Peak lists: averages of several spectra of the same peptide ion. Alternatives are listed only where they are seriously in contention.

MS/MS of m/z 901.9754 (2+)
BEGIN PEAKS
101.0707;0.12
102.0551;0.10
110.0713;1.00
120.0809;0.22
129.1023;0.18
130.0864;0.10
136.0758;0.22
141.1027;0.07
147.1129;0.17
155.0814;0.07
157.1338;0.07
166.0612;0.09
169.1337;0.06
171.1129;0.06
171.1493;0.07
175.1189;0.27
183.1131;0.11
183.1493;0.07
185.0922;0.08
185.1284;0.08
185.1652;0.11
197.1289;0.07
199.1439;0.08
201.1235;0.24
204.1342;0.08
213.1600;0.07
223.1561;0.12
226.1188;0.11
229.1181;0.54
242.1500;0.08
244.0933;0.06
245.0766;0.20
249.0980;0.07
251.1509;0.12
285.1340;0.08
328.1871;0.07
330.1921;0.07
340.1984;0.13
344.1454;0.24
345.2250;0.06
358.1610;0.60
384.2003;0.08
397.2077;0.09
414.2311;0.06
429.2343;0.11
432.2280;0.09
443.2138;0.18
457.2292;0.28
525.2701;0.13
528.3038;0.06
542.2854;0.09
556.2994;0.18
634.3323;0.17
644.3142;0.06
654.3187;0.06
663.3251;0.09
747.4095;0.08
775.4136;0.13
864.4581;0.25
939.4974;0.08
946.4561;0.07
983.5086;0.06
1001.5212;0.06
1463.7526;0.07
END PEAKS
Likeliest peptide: IDEVVVFHPLGEQHIA
Estimated probability: 99%
Mods: none
Chemical formula: C83H127N21O24
Calculated mass: 1801.9363 Da
From protein: Chaperone protein ClpB (clpB, P63284)
Protein positions: 757-772
Protein's organism: Escherichia coli
Marked peaks:
BEGIN PEAKS
101.0707;0.12 [imm. Q]
102.0551;0.10 [imm. E]
110.0713;1.00 [imm. H]
120.0809;0.22 [imm. F]
129.1023;0.18 [unknown]
130.0864;0.10 [unknown]
136.0758;0.22 [unknown]
141.1027;0.07 [unknown]
147.1129;0.17 [unknown]
155.0814;0.07 [unknown]
157.1338;0.07 [unknown]
166.0612;0.09 [unknown]
169.1337;0.06 [unknown]
171.1129;0.06 [internal-LG]
171.1493;0.07 [internal-VV-CO]
175.1189;0.27 [unknown]
183.1131;0.11 [unknown]
183.1493;0.07 [unknown]
185.0922;0.08 [unknown]
185.1284;0.08 [y2-H2O]
185.1652;0.11 [unknown]
197.1289;0.07 [unknown]
199.1439;0.08 [internal-VV]
201.1235;0.24 [a2]
204.1342;0.08 [unknown]
213.1600;0.07 [unknown]
223.1561;0.12 [internal-HI-CO]
226.1188;0.11 [unknown]
229.1181;0.54 [b2]
242.1500;0.08 [unknown]
244.0933;0.06 [unknown]
245.0766;0.20 [internal-DE]
249.0980;0.07 [unknown]
251.1509;0.12 [internal-HI]
285.1340;0.08 [internal-FH]
328.1871;0.07 [internal-EVV]
330.1921;0.07 [unknown]
340.1984;0.13 [y3]
344.1454;0.24 [internal-DEV]
345.2250;0.06 [unknown]
358.1610;0.60 [b3]
384.2003;0.08 [internal-VFH]
397.2077;0.09 [internal-PLGE]
414.2311;0.06 [unknown]
429.2343;0.11 [a4]
432.2280;0.09 [unknown]
443.2138;0.18 [internal-DEVV]
457.2292;0.28 [b4]
525.2701;0.13 [internal-PLGEQ]
528.3038;0.06 [a5]
542.2854;0.09 [unknown]
556.2994;0.18 [b5]
634.3323;0.17 [unknown]
644.3142;0.06 [unknown]
654.3187;0.06 [y6]
663.3251;0.09 [unknown]
747.4095;0.08 [unknown]
775.4136;0.13 [unknown]
864.4581;0.25 [y8]
939.4974;0.08 [b8]
946.4561;0.07 [unknown]
983.5086;0.06 [y9-H2O]
1001.5212;0.06 [y9]
1463.7526;0.07 [b13]
END PEAKS

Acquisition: Sample from Escherichia coli. These are HCD spectra.